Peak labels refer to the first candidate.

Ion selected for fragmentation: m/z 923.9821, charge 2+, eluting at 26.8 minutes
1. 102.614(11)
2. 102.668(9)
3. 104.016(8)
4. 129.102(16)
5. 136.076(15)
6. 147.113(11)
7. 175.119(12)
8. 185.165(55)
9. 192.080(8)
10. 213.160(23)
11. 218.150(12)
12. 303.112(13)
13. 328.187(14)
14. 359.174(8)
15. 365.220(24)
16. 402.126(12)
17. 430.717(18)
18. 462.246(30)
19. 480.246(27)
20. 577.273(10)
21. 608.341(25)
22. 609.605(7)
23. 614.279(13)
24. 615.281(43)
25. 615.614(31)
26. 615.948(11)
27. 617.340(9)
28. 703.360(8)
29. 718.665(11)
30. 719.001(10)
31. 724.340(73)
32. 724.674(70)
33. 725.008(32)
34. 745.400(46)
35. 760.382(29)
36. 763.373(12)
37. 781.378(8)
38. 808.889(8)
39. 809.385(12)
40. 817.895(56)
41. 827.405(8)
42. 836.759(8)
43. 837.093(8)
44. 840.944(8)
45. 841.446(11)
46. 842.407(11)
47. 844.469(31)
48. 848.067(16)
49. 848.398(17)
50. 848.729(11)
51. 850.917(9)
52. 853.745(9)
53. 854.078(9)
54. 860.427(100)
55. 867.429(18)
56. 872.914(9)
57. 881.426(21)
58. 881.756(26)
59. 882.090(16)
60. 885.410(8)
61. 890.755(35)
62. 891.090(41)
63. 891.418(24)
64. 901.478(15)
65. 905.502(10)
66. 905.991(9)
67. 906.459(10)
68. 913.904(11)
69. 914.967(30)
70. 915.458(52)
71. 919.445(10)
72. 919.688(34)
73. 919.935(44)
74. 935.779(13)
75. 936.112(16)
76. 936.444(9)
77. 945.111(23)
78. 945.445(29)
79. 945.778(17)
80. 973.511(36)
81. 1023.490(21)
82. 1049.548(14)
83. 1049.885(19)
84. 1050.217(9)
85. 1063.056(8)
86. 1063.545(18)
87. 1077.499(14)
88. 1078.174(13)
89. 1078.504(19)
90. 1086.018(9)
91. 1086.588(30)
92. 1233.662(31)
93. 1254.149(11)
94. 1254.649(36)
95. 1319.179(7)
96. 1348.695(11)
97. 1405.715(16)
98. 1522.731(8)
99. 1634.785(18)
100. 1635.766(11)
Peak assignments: 147.113 is y1+, 218.150 is y2+, 365.220 is y3+, 480.246 is y4+, 608.341 is y5+, 745.400 is y6+, 844.469 is y7+, 973.511 is y8+, 1086.588 is y9+, 1233.662 is y10+, 617.340 is y10++, 1348.695 is y11+, 1405.715 is y12+, 703.360 is y12++, 760.382 is y13++, 1634.785 is y14+, 817.895 is y14++, 867.429 is y15++, 213.160 is b2+, 328.187 is b3+, 614.279 is b6+, 850.917 is b15++, 129.102 is y1-H2O+, 808.889 is y14-H2O++, 809.385 is y14-NH3++, 842.407 is b15-NH3++, 185.165 is a2+, 914.967 is parent-H2O++, 915.458 is parent-NH3++, 402.126 is internal DNGD
Proposed sequence: LVDNGDFLEVHKDFAK [90%]
Modified residues: none
Molecular formula: C84H127N21O26
Precursor mass error: +12.7 ppm
Matched intensity: 35%
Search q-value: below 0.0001
From protein: Carboxyl transferase (Amuc_0201, B2UM96)
Taxon: Akkermansia muciniphila
Measured neutral mass: 1845.950 Da
Apparently also in the isolation window: ARDMSRPTHYERNNDIVDLGSNQYPSVDWTR/4 at m/z 923.94, with 175.119 is y1+, 462.246 is y3+, 577.273 is y4+, 763.373 is y6+, 860.427 is y7+, 1023.490 is y8+, 1522.731 is y13+

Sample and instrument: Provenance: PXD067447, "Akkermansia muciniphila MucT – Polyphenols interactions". Organism(s): Akkermansia muciniphila ATCC BAA-835. Recorded for this sample: strain: MucT (ATCC BAA-835); material: cells; medium: basal medium; treatment: vehicle control; time: 21 h. Digested with trypsin. How were the spectra acquired? On Orbitrap Exploris 480, using HCD.